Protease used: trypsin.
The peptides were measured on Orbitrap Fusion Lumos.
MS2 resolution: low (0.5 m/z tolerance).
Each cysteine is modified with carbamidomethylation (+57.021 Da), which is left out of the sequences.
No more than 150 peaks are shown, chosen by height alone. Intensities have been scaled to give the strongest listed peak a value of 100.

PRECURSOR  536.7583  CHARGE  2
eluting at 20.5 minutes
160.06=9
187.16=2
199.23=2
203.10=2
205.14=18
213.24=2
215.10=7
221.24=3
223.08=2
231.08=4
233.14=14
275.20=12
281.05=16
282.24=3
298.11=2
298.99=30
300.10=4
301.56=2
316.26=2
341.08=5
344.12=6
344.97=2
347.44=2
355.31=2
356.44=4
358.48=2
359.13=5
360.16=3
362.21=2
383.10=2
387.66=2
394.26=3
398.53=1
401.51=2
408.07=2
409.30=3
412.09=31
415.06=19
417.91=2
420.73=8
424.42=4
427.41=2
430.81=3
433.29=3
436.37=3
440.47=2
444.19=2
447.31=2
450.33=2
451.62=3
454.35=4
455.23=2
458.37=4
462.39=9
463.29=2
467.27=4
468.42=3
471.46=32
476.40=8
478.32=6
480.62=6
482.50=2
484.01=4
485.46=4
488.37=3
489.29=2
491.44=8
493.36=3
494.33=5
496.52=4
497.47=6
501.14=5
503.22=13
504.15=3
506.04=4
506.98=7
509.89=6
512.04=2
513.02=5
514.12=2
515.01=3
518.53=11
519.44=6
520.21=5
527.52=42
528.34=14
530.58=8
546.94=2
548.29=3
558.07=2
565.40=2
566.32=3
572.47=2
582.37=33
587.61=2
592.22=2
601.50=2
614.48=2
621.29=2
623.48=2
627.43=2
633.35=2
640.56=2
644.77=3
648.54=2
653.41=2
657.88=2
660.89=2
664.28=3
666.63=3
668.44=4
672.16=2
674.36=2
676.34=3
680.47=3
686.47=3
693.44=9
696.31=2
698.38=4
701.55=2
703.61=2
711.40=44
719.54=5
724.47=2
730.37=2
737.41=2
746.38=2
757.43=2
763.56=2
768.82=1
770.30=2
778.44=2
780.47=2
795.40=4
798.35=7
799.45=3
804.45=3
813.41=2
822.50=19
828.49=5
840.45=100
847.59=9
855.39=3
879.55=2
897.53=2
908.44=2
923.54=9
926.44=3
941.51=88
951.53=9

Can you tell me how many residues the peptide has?
It has 10 residues.

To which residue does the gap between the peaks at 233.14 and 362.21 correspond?
Peak-to-peak difference 129.07; matches glutamate (E), residue mass 129.04.

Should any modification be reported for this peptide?
No.

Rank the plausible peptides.
MTEEGIHGAK, very high

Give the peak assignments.
* 205.14 = a2
* 215.10 = b2-H2O
* 233.14 = b2
* 275.20 = y3
* 344.12 = b3-H2O
* 362.21 = b3
* 394.26 = y4-H2O
* 412.09 = y4
* 420.73 = y8^2
* 462.39 = y9-H2O^2
* 471.46 = y9^2
* 527.52 = parent-H2O^2
* 548.29 = b5
* 582.37 = y6
* 693.44 = y7-H2O
* 711.40 = y7
* 798.35 = b7
* 799.45 = b7 13C
* 822.50 = y8-H2O
* 840.45 = y8
* 855.39 = b8
* 908.44 = b9-H2O
* 923.54 = y9-H2O
* 926.44 = b9
* 941.51 = y9